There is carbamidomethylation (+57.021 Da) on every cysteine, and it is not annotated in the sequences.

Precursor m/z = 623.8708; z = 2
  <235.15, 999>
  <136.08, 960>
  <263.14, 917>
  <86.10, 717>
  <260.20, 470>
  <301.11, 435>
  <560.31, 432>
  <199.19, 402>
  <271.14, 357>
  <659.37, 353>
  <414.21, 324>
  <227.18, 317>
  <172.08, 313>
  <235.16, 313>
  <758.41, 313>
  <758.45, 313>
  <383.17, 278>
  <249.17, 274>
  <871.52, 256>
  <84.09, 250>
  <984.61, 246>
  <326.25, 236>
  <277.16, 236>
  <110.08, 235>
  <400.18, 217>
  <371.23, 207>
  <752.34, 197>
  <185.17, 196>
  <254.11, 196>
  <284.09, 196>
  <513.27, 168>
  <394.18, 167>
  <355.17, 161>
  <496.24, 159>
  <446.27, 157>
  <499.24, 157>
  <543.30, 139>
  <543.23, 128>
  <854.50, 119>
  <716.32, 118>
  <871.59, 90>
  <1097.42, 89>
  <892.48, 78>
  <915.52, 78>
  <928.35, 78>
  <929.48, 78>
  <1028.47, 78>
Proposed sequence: VYLIVVNGEIK
Estimated probability: 0.99
Monoisotopic mass: 1245.7333 Da
Error: -5.0 ppm
Intensity explained: 44%
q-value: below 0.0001
Fragment ions:
| m/z | ion |
|---|---|
| 235.15 | a2 |
| 263.14 | b2 |
| 260.20 | y2 |
| 560.31 | y5 |
| 271.14 | internal VNG |
| 659.37 | y6 |
| 414.21 | internal NGEI |
| 758.45 | y7 |
| 871.52 | y8 |
| 984.61 | y9 |
| 326.25 | internal LIV |
| 400.18 | internal VNGE |
| 371.23 | y3-H2O |
| 446.27 | y4 |
| 543.30 | y5-NH3 |
| 854.50 | y8-NH3 |

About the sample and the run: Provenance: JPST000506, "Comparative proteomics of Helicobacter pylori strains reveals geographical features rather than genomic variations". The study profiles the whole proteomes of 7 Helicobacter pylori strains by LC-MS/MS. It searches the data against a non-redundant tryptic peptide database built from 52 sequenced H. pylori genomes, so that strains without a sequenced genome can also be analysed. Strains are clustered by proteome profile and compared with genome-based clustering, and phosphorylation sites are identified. Conditions of this sample: organism: Helicobacter pylori. The digestion used trypsin.